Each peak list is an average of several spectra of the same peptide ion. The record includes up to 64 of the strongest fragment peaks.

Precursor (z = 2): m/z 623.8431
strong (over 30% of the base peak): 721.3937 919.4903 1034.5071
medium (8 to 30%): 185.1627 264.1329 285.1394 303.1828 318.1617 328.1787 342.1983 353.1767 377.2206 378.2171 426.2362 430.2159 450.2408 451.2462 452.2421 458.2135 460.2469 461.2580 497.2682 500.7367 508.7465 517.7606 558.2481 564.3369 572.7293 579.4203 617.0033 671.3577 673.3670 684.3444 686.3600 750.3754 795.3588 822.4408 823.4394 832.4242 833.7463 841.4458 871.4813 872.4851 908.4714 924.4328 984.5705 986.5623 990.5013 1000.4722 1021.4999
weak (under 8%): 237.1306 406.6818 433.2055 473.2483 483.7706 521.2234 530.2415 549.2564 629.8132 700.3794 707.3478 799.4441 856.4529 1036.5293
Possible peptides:
  VLDPTGTLFAGR, firm
Elemental formula: C56H91N15O17; Calculated mass: 1245.6717 Da; Explained intensity: 45%
What each peak is:
- y3+, 303.1828
- y4+, 450.2408
- y7+, 721.3937
- y8+, 822.4408
- y9+, 919.4903
- y9++, 460.2469
- y10+, 1034.5071
- y10++, 517.7606
- b3+, 328.1787
- b7+, 684.3444
- y4-NH3+, 433.2055
- y9-H2O++, 451.2462
- y10-H2O++, 508.7465
- a2+, 185.1627
- y8+ M+1, 823.4394

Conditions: Sample organism: Zea mays. The fragmentation method was CID.